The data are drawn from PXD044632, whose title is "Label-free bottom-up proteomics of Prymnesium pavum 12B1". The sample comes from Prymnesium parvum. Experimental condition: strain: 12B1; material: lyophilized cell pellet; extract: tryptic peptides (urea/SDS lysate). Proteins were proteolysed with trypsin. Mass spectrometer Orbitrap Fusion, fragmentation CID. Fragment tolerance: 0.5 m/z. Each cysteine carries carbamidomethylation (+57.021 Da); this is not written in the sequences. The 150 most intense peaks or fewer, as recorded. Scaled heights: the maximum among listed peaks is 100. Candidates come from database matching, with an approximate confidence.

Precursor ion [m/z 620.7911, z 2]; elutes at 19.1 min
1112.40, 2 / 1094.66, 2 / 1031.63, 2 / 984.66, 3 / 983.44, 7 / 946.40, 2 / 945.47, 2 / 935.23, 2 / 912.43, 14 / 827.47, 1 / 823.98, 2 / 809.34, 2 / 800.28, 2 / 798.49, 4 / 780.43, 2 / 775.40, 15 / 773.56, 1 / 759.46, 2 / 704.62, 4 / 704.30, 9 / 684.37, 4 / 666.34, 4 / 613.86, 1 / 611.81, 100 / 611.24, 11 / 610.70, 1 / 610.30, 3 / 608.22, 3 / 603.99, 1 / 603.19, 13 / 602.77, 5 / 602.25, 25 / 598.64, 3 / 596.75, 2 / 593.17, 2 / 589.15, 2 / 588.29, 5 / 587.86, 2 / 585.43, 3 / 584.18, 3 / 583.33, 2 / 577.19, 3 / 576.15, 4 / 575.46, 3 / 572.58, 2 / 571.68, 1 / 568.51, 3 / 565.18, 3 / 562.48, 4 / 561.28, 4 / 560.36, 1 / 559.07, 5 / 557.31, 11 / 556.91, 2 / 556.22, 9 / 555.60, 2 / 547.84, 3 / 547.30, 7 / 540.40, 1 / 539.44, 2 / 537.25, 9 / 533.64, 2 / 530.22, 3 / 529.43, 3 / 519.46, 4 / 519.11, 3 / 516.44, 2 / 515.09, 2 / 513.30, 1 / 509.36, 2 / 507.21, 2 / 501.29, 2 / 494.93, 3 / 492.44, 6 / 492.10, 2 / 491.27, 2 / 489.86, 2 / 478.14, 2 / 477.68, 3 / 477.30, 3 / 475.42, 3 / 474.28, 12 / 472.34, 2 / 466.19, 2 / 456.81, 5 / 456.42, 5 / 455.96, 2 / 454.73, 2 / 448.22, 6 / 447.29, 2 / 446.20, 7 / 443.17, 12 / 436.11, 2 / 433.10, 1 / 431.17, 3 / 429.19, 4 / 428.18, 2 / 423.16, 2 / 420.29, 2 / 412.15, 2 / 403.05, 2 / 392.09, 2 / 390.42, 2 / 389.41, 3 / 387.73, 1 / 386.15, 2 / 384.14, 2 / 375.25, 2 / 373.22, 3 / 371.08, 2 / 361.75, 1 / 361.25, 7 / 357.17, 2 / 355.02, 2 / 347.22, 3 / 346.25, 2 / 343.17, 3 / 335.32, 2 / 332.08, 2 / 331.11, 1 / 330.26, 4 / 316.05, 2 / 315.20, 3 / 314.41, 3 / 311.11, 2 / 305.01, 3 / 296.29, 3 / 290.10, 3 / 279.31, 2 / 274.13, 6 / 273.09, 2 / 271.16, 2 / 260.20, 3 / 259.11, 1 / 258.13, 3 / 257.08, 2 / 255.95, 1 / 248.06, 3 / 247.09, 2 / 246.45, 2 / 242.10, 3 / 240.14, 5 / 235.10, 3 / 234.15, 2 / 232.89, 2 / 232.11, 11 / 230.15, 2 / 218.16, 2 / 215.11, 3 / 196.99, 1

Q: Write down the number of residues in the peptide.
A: Length: 11 residues.

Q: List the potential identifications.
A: EQAHAFNPNGR - near certain

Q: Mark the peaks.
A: [(215.11, "y2-17"), (232.11, "y2"), (240.14, "b2-18"), (258.13, "b2"), (443.17, "y4"), (448.22, "b4-18"), (519.11, "b5-18"), (537.25, "b5"), (556.22, "y10^2+"), (557.31, "y5"), (611.81, "p-18^2+"), (666.34, "b6-18"), (684.37, "b6"), (704.30, "y6"), (775.40, "y7"), (912.43, "y8"), (983.44, "y9")]